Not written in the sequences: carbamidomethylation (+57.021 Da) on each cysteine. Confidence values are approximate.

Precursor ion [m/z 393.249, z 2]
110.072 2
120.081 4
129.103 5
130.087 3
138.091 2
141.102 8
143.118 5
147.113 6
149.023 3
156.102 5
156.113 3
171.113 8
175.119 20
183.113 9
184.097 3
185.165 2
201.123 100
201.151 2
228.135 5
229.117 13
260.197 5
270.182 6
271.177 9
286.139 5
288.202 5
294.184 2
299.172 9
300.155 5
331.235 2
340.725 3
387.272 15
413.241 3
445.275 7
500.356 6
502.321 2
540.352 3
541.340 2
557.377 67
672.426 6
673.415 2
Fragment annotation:
- 175.119: y1 +R
- 288.202: y2 +L
- 387.272: y3 +V
- 500.356: y4 +L
- 557.377: y5 +G
- 229.117: b2 +DL
- 286.139: b3 +G
- 271.177: y2-NH3
- 540.352: y5-NH3
- 201.123: a2
- 143.118: internal LG-CO
- 171.113: internal LG
- 270.182: internal GLV
Best candidate: DLGLVLR
Confidence: near certain, 98%
Elemental formula: C35H64N10O10 | Calculated mass: 784.4807 Da | Bonds covered: 5 of 6 | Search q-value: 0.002 | Protein's organism: Homo sapiens

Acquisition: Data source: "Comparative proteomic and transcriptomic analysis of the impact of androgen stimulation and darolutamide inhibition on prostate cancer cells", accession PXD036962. Sample organism: Homo sapiens. Experimental condition: strain: VCaP; material: prostate cancer cell line. Enzymatic digestion was performed using trypsin. Measured on Q Exactive Plus (HCD).